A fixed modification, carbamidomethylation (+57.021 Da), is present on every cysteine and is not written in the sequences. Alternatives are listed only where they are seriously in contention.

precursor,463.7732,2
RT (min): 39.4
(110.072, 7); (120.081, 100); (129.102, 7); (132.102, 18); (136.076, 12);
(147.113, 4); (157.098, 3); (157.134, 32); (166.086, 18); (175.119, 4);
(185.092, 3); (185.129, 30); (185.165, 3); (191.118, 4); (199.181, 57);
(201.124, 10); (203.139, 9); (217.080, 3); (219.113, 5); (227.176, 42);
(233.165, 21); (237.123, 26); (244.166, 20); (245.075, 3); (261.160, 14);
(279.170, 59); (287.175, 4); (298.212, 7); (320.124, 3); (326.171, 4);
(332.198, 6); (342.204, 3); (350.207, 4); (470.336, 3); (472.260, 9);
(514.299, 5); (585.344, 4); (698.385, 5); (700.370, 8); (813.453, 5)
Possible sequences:
  ILDLPMPK (0.99)
Elemental formula: C43H75N9O11S
Calculated monoisotopic mass: 925.5307 Da
Precursor mass error: +1.3 ppm
Explained intensity: 28%
Cleavages seen: 6 of 7
Source protein: Phosphoribosylaminoimidazole carboxylase (ADE2, P21264)
Residues: 297-304
Organism: Saccharomyces cerevisiae
Specificity: one end was not made by the enzyme
Residues the ladder does not order: P5-M6
Assigned peaks: 147.113 y1 +K | 244.166 y2 +P | 472.260 y4 +PM | 585.344 y5 +L | 700.370 y6 +D | 813.453 y7 +L | 227.176 b2 +IL | 342.204 b3 +D | 129.102 y1-18 | 199.181 a2 | 326.171 DLP internal

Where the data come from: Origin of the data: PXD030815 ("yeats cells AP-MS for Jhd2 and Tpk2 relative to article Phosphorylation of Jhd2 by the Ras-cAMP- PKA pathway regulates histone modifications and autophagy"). This sample is of Saccharomyces cerevisiae origin. enzyme=trypsin. Recorded with HCD fragmentation (instrument: Q Exactive HF).